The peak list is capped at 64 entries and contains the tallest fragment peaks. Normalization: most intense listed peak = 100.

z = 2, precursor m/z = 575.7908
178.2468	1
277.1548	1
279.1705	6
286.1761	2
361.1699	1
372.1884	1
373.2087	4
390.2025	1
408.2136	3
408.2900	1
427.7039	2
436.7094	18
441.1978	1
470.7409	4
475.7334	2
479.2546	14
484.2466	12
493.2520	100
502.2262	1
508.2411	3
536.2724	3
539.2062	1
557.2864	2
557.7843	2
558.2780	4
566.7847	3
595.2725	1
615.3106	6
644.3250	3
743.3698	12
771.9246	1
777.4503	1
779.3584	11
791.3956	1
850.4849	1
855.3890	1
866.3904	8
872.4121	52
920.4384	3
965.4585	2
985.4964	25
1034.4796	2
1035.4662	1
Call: RETDLQELF
Chance of being right: 85%
Next best: SERLEQELF [15%]
The fragments do not clearly separate these candidates.
Elemental formula: C50H79N13O18; Calculated monoisotopic mass: 1149.5666 Da; Matched intensity: 75%; Protein: Eukaryotic translation initiation factor 3 subunit G (EIF3G, O75821); Observed mass: 1149.567 Da; Order not shown by the fragments: R1-D4
Annotated peaks, assuming the first:
y2: 279.1705
b6 2+: 372.1884
y3-H2O: 390.2025
y3: 408.2136
b7-H2O 2+: 427.7039
b7 2+: 436.7094
b8-H2O 2+: 484.2466
b8 2+: 493.2520
b4: 502.2262
y4: 536.2724
parent-H2O 2+: 566.7847
b5: 615.3106
b6: 743.3698
b7-NH3: 855.3890
b7: 872.4121
b8: 985.4964

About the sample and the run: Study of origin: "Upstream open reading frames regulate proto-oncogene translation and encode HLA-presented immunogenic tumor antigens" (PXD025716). Sample source (organism): Homo sapiens. Recorded for this sample: material: CD34-enriched hematopoietic progenitor cells from mobilized blood; clinical group: benign (no hematological malignancy); extract: HLA class I peptides (W6/32 immunoaffinity); method: nano-LC-MS/MS, Orbitrap Fusion Lumos, CID, positive. These peptides were analyzed without prior protease digestion. The technique used to fragment the peptides was CID.